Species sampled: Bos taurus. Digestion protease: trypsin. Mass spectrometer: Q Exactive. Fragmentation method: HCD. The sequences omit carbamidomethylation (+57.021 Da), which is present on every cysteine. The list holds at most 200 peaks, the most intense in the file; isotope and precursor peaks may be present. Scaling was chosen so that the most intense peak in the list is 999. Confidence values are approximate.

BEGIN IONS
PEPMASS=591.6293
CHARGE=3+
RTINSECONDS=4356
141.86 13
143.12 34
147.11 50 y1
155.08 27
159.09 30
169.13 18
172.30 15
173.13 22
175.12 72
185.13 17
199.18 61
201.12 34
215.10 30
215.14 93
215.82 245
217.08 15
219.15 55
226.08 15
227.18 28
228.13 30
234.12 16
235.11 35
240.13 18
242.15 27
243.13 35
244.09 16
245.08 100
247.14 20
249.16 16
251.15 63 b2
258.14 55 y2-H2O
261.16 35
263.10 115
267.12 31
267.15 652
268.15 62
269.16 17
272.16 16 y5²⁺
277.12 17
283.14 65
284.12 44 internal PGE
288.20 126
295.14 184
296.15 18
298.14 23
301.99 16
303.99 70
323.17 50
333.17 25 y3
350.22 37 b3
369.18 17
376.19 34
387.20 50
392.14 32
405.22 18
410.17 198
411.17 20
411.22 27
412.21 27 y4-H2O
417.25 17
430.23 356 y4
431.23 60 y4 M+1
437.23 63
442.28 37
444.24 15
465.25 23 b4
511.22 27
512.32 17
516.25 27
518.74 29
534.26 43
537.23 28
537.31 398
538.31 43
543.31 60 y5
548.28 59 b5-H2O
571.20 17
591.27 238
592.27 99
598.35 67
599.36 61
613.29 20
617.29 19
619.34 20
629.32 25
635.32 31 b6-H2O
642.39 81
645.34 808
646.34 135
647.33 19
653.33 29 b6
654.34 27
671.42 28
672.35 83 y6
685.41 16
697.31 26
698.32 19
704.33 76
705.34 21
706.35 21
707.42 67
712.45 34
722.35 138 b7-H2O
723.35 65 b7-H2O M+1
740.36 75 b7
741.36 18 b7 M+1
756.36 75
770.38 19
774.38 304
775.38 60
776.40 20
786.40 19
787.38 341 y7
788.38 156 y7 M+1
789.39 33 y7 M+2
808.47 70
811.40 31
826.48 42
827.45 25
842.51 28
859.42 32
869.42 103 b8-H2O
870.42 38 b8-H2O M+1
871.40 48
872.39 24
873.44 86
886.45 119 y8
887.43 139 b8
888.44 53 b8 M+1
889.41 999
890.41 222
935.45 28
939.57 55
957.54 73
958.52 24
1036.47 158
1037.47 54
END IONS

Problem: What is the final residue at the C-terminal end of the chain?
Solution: Lysine, written K.

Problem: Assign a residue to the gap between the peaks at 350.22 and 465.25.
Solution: That is a gap of 115.03, so it matches aspartate (D) (residue mass 115.03).

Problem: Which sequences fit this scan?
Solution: IHVDTSSFVDELPGEK
Confidence in the match: firm, 99%
Further peaks fit a co-eluting peptide: FFDEPMELR [z=2] - y1 175.12, y2 288.20, b2 295.14, b3 410.17, y3 417.25, y5 645.34, y6 774.38, y7 889.41, y8 1036.47